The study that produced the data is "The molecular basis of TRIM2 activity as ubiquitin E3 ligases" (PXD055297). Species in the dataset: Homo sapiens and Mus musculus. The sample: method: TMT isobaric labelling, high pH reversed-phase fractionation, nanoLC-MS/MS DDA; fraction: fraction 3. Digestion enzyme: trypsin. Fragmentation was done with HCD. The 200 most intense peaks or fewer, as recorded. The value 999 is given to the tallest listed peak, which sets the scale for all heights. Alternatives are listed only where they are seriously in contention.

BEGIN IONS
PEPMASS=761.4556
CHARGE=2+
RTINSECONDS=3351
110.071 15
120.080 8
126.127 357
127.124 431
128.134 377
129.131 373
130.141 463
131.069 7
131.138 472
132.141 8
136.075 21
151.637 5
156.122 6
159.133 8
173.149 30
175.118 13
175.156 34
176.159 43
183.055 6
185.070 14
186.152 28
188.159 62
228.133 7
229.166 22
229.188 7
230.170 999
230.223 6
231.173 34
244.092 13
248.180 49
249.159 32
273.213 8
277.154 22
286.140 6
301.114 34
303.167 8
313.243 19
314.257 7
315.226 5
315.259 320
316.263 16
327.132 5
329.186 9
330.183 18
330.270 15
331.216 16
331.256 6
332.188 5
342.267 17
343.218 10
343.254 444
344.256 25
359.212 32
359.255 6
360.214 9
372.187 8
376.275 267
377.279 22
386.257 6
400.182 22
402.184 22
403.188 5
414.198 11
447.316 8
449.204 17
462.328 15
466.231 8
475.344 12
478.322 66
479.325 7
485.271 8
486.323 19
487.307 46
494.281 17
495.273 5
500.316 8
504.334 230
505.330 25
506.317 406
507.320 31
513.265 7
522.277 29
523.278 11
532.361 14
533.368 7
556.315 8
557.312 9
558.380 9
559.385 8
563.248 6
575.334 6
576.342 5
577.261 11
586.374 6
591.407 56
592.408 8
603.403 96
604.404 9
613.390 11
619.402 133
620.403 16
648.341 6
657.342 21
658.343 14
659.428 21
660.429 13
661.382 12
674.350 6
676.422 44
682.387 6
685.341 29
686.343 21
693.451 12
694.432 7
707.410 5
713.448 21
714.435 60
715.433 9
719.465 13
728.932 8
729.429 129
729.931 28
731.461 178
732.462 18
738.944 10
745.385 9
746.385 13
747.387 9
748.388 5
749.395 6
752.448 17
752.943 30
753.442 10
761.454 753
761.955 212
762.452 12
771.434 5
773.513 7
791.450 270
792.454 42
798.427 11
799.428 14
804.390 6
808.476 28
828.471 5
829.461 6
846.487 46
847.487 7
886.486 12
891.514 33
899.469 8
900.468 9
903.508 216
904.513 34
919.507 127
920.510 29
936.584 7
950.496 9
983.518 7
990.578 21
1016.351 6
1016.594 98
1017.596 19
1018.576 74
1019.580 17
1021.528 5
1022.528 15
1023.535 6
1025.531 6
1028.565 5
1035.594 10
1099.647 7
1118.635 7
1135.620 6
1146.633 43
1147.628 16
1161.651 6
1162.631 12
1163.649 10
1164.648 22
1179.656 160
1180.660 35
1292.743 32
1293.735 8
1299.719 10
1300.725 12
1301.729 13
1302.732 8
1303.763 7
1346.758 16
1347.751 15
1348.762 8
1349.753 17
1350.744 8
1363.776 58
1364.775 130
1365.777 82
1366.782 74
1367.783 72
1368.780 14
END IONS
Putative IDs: {"(+229.16)-IYIGDQVQK(+229.16)": "99%"}
Modifications: a TMT 6/10/11-plex tag on the N-terminus and a TMT 6/10/11-plex tag on K9; Monoisotopic mass: 1520.8968 Da; Precursor error: -0.1 ppm; Intensity explained: 81%; Neutral mass: 1520.897 Da
Fragment annotation:
376.28,y1+
504.33,y2+
603.40,y3+
731.46,y4+
846.49,y5+
903.51,y6+
1016.59,y7+
1179.66,y8+
343.25,b1+
506.32,b2+
619.40,b3+
676.42,b4+
791.45,b5+
919.51,b6+
1018.58,b7+
1146.63,b8+
486.32,y2-H2O+
487.31,y2-NH3+
586.37,y3-NH3+
713.45,y4-H2O+
714.44,y4-NH3+
828.47,y5-H2O+
829.46,y5-NH3+
886.49,y6-NH3+
1161.65,y8-H2O+
1162.63,y8-NH3+
315.26,a1+
478.32,a2+
591.41,a3+
891.51,a6+
990.58,a7+
1118.64,a8+
752.45,precursor-H2O++
752.94,precursor-NH3++
761.45,precursor++
228.13,internal-QV
244.09,internal-DQ
249.16,internal-YI-CO
277.15,internal-YI
286.14,internal-IGD
301.11,internal-GDQ
400.18,internal-GDQV
414.20,internal-IGDQ
449.20,internal-YIGD
136.08,imm Y
230.17,whole tag
126.13,reporter
127.12,reporter
128.13,reporter
129.13,reporter
130.14,reporter
131.14,reporter
132.14,reporter isotope
231.17,whole tag isotope
316.26,a1+ isotope
344.26,b1+ isotope
377.28,y1+ isotope
479.33,a2+ isotope
507.32,b2+ isotope
592.41,a3+ isotope
604.40,y3+ isotope
620.40,b3+ isotope
715.43,y4-NH3+ isotope
732.46,y4+ isotope
753.44,precursor-NH3++ isotope
761.96,precursor++ isotope
762.45,precursor++ 2nd isotope
792.45,b5+ isotope
847.49,y5+ isotope
904.51,y6+ isotope
920.51,b6+ isotope
1017.60,y7+ isotope
1019.58,b7+ isotope
1147.63,b8+ isotope
1180.66,y8+ isotope